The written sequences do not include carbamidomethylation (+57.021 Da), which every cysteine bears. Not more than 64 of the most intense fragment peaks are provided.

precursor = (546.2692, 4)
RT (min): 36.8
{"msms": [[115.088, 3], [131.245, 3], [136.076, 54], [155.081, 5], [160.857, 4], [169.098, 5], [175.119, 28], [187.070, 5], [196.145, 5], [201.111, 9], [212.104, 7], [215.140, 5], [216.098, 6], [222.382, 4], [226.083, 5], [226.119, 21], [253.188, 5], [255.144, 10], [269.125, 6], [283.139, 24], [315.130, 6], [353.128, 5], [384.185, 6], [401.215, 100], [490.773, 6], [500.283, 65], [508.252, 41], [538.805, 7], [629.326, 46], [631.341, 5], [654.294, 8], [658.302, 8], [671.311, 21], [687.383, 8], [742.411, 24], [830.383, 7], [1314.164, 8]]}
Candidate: GPGAPQYPAGTQGEQLEVPER isolated at M+1 [90%]
Modified residues: none
Calculated monoisotopic mass: 2180.0498 Da
Backbone bonds with an ion: 10 of 20
Source protein: SPRY domain-containing SOCS box protein 2 (SPSB2, Q99619)
Residues: 146-166
Protein's organism: Homo sapiens
Measured neutral mass: 2181.048 Da (M+1 peak)
Annotated peaks:
175.119	y1
401.215	y3
201.111	y3 2+
500.283	y4
629.326	y5
742.411	y6
155.081	b2
212.104	b3
283.139	b4
508.252	b6
671.311	b7
384.185	y3-NH3
654.294	b7-NH3
255.144	a4
169.098	internal AP
187.070	internal GE
226.119	internal PQ
315.130	internal QGE
136.076	imm Y

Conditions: In terms of species, the sample is from Homo sapiens. Proteins were digested with trypsin. Fragmented by HCD.